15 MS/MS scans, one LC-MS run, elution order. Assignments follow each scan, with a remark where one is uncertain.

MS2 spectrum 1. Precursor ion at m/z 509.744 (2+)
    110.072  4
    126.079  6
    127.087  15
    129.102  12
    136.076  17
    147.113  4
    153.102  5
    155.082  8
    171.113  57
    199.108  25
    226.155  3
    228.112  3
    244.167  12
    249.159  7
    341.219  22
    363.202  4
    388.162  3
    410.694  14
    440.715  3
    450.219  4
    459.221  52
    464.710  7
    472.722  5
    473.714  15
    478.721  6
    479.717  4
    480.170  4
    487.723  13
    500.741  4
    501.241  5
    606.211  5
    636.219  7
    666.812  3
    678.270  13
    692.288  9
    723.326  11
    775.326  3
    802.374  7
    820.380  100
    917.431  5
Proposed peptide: TPPSSGEPPK plus a sodium ion in place of a proton (+21.982 Da), site not determined (90%)
Protein: Microtubule-associated protein tau (MAPT, P10636); Precursor neutral mass: 1017.473 Da
Peak assignments:
129.102,y1-H2O
147.113,y1
171.113,a2
199.108,b2
226.155,y2-H2O
244.167,y2
341.219,y3
410.694,y8++
450.219,y9-H2O++
459.221,y9++
480.170,internal PSSGE[Cation:Na]
500.741,p-H2O++
501.241,p-H2O++ isotope
678.270,b7
723.326,y7
775.326,b8
802.374,y8-H2O
820.380,y8
917.431,y9

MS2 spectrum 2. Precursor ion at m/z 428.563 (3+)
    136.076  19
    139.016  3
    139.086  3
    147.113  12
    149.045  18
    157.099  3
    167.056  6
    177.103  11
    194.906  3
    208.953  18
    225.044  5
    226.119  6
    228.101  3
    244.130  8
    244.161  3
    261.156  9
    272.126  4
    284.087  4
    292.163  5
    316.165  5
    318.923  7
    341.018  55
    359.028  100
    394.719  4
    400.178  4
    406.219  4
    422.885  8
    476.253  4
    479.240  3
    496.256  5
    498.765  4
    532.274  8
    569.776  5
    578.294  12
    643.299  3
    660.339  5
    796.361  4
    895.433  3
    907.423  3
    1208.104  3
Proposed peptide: KGFYKQD[Carbamidomethyl]VNK (75%)
Precursor neutral mass: 1282.667 Da
Peak assignments:
136.076,immonium Y
147.113,y1
244.130,y2-NH3
261.156,y2
316.165,b3-NH3
394.719,y6++
422.885,p-NH3+++
476.253,y7++
496.256,b4
532.274,y4
569.776,y9-NH3++
578.294,y9++
660.339,y5

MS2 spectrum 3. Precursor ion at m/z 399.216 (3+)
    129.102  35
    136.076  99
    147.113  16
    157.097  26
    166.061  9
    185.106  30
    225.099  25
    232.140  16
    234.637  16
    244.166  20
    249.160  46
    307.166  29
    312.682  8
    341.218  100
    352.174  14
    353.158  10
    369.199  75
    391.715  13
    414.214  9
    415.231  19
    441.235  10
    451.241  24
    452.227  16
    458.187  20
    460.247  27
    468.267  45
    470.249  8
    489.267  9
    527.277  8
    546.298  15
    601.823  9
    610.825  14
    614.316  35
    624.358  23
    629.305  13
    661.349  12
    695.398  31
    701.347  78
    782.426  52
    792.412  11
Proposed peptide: YIHSAGVVH[Carbamidomethyl]R (45%)
Precursor neutral mass: 1194.626 Da
Peak assignments:
129.102,internal GV-CO
136.076,immonium Y
157.097,internal GV
185.106,y2++
225.099,internal HS
234.637,y3++
249.160,a2
307.166,y8+++
312.682,y5++
352.174,y2-NH3
353.158,internal HSAG
369.199,y2
391.715,y7++
414.214,b3
451.241,y3-NH3
460.247,y8++
468.267,y3
624.358,y5
629.305,b6
695.398,y6
782.426,y7

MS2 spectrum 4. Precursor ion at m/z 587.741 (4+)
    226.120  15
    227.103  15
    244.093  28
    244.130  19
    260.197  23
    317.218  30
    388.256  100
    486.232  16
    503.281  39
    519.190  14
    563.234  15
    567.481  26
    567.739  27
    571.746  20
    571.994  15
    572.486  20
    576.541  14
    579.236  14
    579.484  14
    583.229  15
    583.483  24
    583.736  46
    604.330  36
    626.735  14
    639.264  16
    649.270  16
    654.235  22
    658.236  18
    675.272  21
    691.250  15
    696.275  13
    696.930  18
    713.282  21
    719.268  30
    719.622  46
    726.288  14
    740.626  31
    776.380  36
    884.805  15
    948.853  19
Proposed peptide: KDQGGYTM[Oxidation]HQDQEGDTDAGLK with a calcium ion in place of two protons (+37.947 Da); the site is not settled (90%)
Protein: Microtubule-associated protein tau (MAPT, P10636); Precursor neutral mass: 2346.935 Da
Peak assignments:
226.120,b2-H2O
227.103,b2-NH3
244.093,internal DQ
244.130,b2
260.197,y2
317.218,y3
388.256,y4
486.232,b5
503.281,y5
583.483,p-NH3++++
583.736,p-NH3++++ isotope
604.330,y6
639.264,b11++
654.235,b17+++
696.930,b19+++
726.288,y13++
740.626,y20+++

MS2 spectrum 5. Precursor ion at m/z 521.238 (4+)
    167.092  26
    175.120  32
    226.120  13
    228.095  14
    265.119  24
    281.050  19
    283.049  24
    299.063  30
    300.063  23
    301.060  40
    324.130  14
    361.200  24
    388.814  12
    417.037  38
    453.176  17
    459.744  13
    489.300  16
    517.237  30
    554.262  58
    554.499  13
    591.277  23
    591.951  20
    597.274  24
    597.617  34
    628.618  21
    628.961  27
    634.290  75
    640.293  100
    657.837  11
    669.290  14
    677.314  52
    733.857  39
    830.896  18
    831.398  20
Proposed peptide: YEEH[Carbamidomethyl]LYERDEGDKWR (45%) / [Carbamidomethyl]-YEEHLYERDEGDKWR (10%) / YE[Carbamidomethyl]EHLYERDEGDKWR (10%) / YEE[Carbamidomethyl]HLYERDEGDKWR (10%)
Positional isomers that this scan does not fully resolve.
Precursor neutral mass: 2080.923 Da
Peak assignments for the first candidate:
175.120,y1
265.119,a2
324.130,internal EH[Carbamidomethyl]
361.200,y2
453.176,internal EEH[Carbamidomethyl]
489.300,y3
554.262,y12+++
597.274,y13+++
640.293,y14+++
677.314,y10++
733.857,y11++
830.896,y12++
831.398,y12++ isotope

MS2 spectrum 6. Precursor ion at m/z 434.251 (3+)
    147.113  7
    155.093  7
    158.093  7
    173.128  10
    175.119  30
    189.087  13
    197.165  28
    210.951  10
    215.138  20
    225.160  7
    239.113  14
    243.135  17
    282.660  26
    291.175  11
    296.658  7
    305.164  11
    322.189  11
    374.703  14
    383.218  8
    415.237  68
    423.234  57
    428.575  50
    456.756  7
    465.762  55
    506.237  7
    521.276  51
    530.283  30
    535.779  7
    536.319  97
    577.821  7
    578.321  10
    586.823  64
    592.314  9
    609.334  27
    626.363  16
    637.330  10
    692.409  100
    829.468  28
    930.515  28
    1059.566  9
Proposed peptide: KIETHK[Formyl]LTFR (90%)
Modifications: formylation on K6; Chemical formula: C59H97N17O16; Explained intensity: 85%; Cleavages seen: 9 of 9; Protein: Microtubule-associated protein tau (MAPT, P10636); Precursor neutral mass: 1299.731 Da; Order not shown by the fragments: none
Peak assignments:
158.093,y1-NH3
175.119,y1
215.138,internal LT
225.160,b2-NH3
239.113,internal TH
243.135,internal IE
296.658,b5-NH3++
305.164,y2-NH3
322.189,y2
374.703,b6-NH3++
383.218,b6++
415.237,y6++
423.234,y3
428.575,p-NH3+++
456.756,y7-H2O++
465.762,y7++
521.276,y8-H2O++
530.283,y8++
536.319,y4
577.821,y9-H2O++
578.321,y9-H2O++ isotope
586.823,y9++
592.314,b5-NH3
609.334,b5
692.409,y5
829.468,y6
930.515,y7
1059.566,y8

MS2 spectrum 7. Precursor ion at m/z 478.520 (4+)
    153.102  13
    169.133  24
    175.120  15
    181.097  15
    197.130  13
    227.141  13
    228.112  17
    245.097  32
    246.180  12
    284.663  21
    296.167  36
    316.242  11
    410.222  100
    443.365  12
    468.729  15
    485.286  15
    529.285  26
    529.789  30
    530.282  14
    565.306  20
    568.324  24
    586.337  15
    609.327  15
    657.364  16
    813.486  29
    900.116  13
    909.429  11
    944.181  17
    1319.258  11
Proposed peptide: SRLQTAPVPM[Oxidation]PDLKNVK with an M+1 precursor (85%) / SRLQTAPVP[Oxidation]MPDLKNVK with an M+1 precursor (5%)
Positional isomers that this scan does not fully resolve.
Modifications: oxidation on M10; Chemical formula: C83H144N24O25S; Explained intensity: 31%; Cleavages seen: 6 of 16; Protein: Microtubule-associated protein tau (MAPT, P10636); Precursor neutral mass: 1910.051 Da (M+1 peak); Order not shown by the fragments: S1-Q4, P7-V8, P9-M10, P11-N15, V16-K17
Peak assignments for the first candidate:
246.180,y2
284.663,b5-H2O++
485.286,b4
529.285,y9++
529.789,y9++ isotope
568.324,b5-H2O
586.337,b5
657.364,b6
813.486,y7

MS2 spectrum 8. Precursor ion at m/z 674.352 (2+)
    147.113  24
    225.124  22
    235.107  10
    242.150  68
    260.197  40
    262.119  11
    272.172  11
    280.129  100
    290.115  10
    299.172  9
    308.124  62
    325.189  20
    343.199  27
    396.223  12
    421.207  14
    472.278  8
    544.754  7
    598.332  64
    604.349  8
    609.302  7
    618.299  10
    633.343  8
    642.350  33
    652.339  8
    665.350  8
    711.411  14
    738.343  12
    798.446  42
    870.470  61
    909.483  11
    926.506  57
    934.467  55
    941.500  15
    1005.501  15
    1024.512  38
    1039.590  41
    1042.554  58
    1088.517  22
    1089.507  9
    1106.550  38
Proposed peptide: LQTAPVPM[Oxidation]PDLK with a sodium ion in place of a proton (+21.982 Da) (unlocalised) (80%)
Precursor neutral mass: 1346.689 Da
Peak assignments:
147.113,y1
225.124,b2-NH3
242.150,b2
260.197,y2
325.189,b3-H2O
343.199,b3
396.223,b4-H2O
609.302,y11-NH3++
642.350,p-CH4SO++
665.350,p-H2O++
738.343,y6
870.470,y8-CH4SO
934.467,y8
1005.501,y9
1024.512,b10-CH4SO
1042.554,y10-CH4SO
1088.517,b10
1106.550,y10

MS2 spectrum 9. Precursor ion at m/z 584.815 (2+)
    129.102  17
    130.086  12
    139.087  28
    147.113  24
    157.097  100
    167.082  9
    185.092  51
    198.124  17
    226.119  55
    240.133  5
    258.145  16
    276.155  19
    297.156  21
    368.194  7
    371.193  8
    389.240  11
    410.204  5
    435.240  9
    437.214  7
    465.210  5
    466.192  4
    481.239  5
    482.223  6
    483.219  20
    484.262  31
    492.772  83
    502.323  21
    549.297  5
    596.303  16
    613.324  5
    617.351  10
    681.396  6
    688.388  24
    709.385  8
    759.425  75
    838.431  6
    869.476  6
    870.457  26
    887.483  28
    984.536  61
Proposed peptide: [Delta:H(2)C(2)]-ASPQAADLLEK (80%)
Precursor neutral mass: 1167.615 Da
Peak assignments:
129.102,y1-H2O
130.086,y1-NH3
147.113,y1
157.097,a2
167.082,b2-H2O
185.092,b2
198.124,internal PQ-CO
226.119,internal PQ
258.145,y2-H2O
276.155,y2
297.156,internal PQA
368.194,internal PQAA
371.193,internal AADL
389.240,y3
410.204,b4
435.240,y8-H2O++
481.239,b5
483.219,internal PQAAD
484.262,y9-NH3++
492.772,y9++
502.323,y4
596.303,internal PQAADL
617.351,y5
688.388,y6
759.425,y7
869.476,y8-H2O
870.457,y8-NH3
887.483,y8
984.536,y9

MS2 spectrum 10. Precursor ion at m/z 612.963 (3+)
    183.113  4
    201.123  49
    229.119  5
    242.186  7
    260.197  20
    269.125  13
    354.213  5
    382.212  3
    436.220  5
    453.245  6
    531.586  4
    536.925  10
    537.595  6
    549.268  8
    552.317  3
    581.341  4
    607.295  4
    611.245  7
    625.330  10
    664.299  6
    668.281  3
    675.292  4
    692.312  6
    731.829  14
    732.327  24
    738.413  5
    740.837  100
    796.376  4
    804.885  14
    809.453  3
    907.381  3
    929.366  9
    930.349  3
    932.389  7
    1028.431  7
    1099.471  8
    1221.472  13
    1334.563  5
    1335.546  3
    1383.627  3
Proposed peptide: DLKPGNLAVNEDC[Carbamidomethyl]ELK with a sodium ion in place of a proton (+21.982 Da) (unlocalised) (90%)
Precursor neutral mass: 1835.867 Da
Peak assignments:
201.123,a2
229.119,b2
242.186,y2-H2O
260.197,y2
269.125,internal PGN
453.245,internal PGNLA
536.925,y14+++
549.268,y4
552.317,internal PGNLAV
607.295,p-NH3+++
625.330,b6
664.299,y5
692.312,y12++
731.829,y13-H2O++
732.327,y13-NH3++
738.413,b7
740.837,y13++
796.376,y14-NH3++
804.885,y14++
809.453,b8
929.366,y7
1028.431,y8
1099.471,y9
1383.627,y12

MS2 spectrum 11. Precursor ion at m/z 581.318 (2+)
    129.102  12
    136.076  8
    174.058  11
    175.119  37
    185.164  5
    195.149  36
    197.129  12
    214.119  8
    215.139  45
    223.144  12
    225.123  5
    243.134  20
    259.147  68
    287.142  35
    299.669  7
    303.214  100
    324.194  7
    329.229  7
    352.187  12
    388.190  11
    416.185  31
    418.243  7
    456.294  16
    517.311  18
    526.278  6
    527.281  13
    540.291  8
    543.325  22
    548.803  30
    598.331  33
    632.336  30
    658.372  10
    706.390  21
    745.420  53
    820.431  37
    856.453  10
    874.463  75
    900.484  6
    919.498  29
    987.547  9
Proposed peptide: unidentified
Precursor neutral mass: 1160.621 Da

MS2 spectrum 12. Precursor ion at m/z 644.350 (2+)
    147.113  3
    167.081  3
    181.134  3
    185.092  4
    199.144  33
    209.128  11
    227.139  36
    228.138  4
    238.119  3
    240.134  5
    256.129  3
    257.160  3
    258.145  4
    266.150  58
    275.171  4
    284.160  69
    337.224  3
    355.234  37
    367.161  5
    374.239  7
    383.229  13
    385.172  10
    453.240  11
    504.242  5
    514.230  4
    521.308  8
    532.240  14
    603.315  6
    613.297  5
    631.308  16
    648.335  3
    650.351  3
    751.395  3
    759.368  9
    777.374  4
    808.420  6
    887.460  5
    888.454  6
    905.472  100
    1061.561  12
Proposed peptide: [Delta:H(2)C(2)]-VTGVPGTEFVQK (90%)
Modifications: an acetaldehyde adduct on the N-terminus; Explained intensity: 88%; Cleavages seen: 10 of 11; Protein: Mitogen-activated protein kinase 13 (MAPK13, O15264); Precursor neutral mass: 1286.685 Da; Order not shown by the fragments: V1-T2
Peak assignments:
147.113,y1
199.144,a2
209.128,b2-H2O
227.139,b2
238.119,internal PGT-H2O
256.129,internal PGT
257.160,y2-H2O
258.145,y2-NH3
266.150,b3-H2O
275.171,y2
284.160,b3
355.234,a4
374.239,y3
383.229,b4
385.172,internal PGTE
453.240,y8++
504.242,internal EFVQ
521.308,y4
532.240,internal PGTEF
631.308,internal PGTEFV
650.351,y5
751.395,y6
808.420,y7
887.460,y8-H2O
905.472,y8
1061.561,y10

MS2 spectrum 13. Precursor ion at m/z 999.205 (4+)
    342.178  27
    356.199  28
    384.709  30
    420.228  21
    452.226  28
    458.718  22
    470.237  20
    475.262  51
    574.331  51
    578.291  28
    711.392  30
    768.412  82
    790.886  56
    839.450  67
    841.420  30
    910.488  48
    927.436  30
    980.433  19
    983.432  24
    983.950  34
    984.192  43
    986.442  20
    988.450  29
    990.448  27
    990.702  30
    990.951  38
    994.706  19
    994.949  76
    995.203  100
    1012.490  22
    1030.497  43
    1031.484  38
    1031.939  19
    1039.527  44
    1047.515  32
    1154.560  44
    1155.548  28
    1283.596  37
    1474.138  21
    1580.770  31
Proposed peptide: QAAAQPHTEIPEGTTAEEAGIGDTPSLEDEAAGHVTQAR with a calcium ion in place of two protons (+37.947 Da) (unlocalised) (40%)
Precursor neutral mass: 3992.791 Da
Peak assignments:
342.178,b4
356.199,y6++
384.709,y7++
420.228,y8++
452.226,b5-H2O
458.718,b9-H2O++
470.237,b5
475.262,y4
574.331,y5
578.291,internal PHTEI
711.392,y6
768.412,y7
790.886,y15++
839.450,y8
841.420,y16++
910.488,y9
927.436,y18++
994.706,p-H2O++++
994.949,p-NH3++++
995.203,p-NH3++++ isotope
1012.490,y20++
1030.497,b10-NH3
1039.527,y10
1047.515,b10
1154.560,y11
1283.596,y12
1474.138,y29++
1580.770,y15

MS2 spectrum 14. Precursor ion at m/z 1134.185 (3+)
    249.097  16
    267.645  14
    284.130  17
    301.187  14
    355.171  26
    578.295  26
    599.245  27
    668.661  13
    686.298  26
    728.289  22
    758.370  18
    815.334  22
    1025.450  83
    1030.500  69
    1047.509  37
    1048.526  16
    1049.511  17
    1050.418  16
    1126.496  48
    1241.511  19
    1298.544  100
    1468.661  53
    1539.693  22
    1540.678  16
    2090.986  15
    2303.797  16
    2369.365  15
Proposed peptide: QAAAQPHTEIPEGTTAEEAGIGDTPSLEDEAAGH (90%)
Modifications: none; Chemical formula: C141H218N40O58; Explained intensity: 72%; Cleavages seen: 11 of 33; Protein: Microtubule-associated protein tau (MAPT, P10636); Precursor neutral mass: 3399.533 Da; Order not shown by the fragments: Q1-I10, P11-E18, G20-I21, P25-L27, D29-E30, A32-H34
Peak assignments:
284.130,y3
355.171,y4
578.295,internal PHTEI
599.245,y6
728.289,y7
758.370,b15-NH3++
1025.450,y10
1030.500,b10-NH3
1047.509,b10
1126.496,y11
1241.511,y12
1298.544,y13
1468.661,y15
1539.693,y16

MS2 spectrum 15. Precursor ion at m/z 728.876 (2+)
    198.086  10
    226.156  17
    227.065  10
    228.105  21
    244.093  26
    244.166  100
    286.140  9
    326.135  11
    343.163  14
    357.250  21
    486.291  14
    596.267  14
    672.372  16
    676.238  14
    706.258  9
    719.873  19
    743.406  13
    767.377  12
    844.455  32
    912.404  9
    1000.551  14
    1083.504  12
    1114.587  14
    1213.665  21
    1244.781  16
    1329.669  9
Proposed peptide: QDVNK[Formyl]TAWELPK (90%)
Modifications: formylation on K5; Chemical formula: C65H101N17O21; Explained intensity: 77%; Cleavages seen: 9 of 11; Protein: Mitogen-activated protein kinase 13 (MAPK13, O15264); Precursor neutral mass: 1455.737 Da; Order not shown by the fragments: Q1-D2, P11-K12
Peak assignments:
226.156,y2-H2O
227.065,b2-NH3
244.093,b2
244.166,y2
326.135,b3-NH3
343.163,b3
357.250,y3
486.291,y4
596.267,b5-NH3
672.372,y5
719.873,p-H2O++
743.406,y6
767.377,b7-H2O
844.455,y7
1000.551,y8
1114.587,y9
1213.665,y10

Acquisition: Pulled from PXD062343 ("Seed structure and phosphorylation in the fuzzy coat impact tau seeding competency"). The sample comes from Homo sapiens. The study asks how tau filament core structure and phosphorylation of the disordered fuzzy coat affect tau seeding in primary neurons and mice. For the proteomics part, tau was phosphorylated in vitro with single kinases (CK1 delta, GSK3 beta, SAPK4) or a combination of all three. Excised gel bands were analysed by LC-MS/MS to map phosphorylation sites against untreated tau, with one run per treatment. Protein digestion was performed with trypsin. The measurements used Orbitrap Exploris 480 as the mass spectrometer and HCD for fragmentation.